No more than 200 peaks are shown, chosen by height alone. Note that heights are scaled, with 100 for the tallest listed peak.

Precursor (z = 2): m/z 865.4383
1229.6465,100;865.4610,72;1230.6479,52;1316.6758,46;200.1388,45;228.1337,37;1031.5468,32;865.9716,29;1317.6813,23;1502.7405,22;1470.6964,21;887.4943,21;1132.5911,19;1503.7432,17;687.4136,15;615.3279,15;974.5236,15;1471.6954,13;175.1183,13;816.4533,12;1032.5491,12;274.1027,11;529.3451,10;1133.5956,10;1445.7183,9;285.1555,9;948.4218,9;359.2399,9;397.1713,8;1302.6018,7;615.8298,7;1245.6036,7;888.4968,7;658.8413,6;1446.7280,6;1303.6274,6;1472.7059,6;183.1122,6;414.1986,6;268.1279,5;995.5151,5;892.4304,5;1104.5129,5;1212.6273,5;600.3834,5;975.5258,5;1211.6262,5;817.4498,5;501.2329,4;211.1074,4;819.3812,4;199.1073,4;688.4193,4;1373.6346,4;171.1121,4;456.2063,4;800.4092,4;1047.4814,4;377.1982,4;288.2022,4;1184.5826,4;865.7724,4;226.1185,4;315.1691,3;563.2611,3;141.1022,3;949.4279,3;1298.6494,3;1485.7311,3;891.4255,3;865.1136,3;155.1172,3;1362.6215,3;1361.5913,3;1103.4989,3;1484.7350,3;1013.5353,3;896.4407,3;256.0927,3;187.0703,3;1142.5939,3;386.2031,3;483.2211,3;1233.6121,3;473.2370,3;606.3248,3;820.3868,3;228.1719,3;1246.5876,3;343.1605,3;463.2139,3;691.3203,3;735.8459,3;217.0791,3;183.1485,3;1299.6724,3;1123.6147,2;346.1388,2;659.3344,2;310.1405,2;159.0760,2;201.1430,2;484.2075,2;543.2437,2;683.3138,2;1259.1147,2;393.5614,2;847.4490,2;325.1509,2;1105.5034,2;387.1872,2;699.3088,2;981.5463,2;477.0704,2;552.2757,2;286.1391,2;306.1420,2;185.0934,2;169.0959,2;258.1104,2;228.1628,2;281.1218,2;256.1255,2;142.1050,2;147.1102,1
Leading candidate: NLGESPTGSAESAGIALR (99%)
Mods: none; Monoisotopic mass: 1728.8642 Da; Intensity explained: 67%; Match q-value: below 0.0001; Organism: Homo sapiens
Peak assignments:
m/z 159.0760: TG internal
m/z 171.1121: LG internal
m/z 175.1183: y1
m/z 185.0934: SP internal
m/z 187.0703: GE internal
m/z 199.1073: PT internal
m/z 200.1388: a2
m/z 201.1430: a2+i
m/z 211.1074: b2-17
m/z 228.1337: b2
m/z 256.0927: GES-18 internal
m/z 268.1279: b3-17
m/z 274.1027: GES internal
m/z 285.1555: b3
m/z 286.1391: SPT internal
m/z 288.2022: y2
m/z 343.1605: SPTG internal
m/z 359.2399: y3
m/z 386.2031: a4
m/z 387.1872: LGES internal
m/z 397.1713: b4-17
m/z 414.1986: b4
m/z 473.2370: a5
m/z 483.2211: b5-18
m/z 484.2075: b5-17
m/z 501.2329: b5
m/z 529.3451: y5
m/z 543.2437: PTGSAE internal
m/z 600.3834: y6
m/z 606.3248: y13-18^2
m/z 615.3279: y13^2
m/z 615.8298: y13^2+i
m/z 658.8413: y14^2
m/z 687.4136: y7
m/z 688.4193: y7+i
m/z 816.4533: y8
m/z 817.4498: y8+i
m/z 887.4943: y9
m/z 888.4968: y9+i
m/z 974.5236: y10
m/z 975.5258: y10+i
m/z 1013.5353: y11-18
m/z 1031.5468: y11
m/z 1032.5491: y11+i
m/z 1132.5911: y12
m/z 1133.5956: y12+i
m/z 1211.6262: y13-18
m/z 1212.6273: y13-17
m/z 1229.6465: y13
m/z 1230.6479: y13+i
m/z 1316.6758: y14
m/z 1317.6813: y14+i
m/z 1445.7183: y15
m/z 1446.7280: y15+i
m/z 1484.7350: y16-18
m/z 1485.7311: y16-18+i
m/z 1502.7405: y16
m/z 1503.7432: y16+i

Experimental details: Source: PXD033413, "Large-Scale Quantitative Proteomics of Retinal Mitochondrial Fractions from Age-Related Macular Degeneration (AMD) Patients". Organism(s): Homo sapiens. Conditions of this sample: material: retinal pigment epithelium, organelle-enriched fraction; clinical group: no AMD (Minnesota Grading System stage 1). The digestion used trypsin. MS/MS acquired on Orbitrap Fusion Lumos.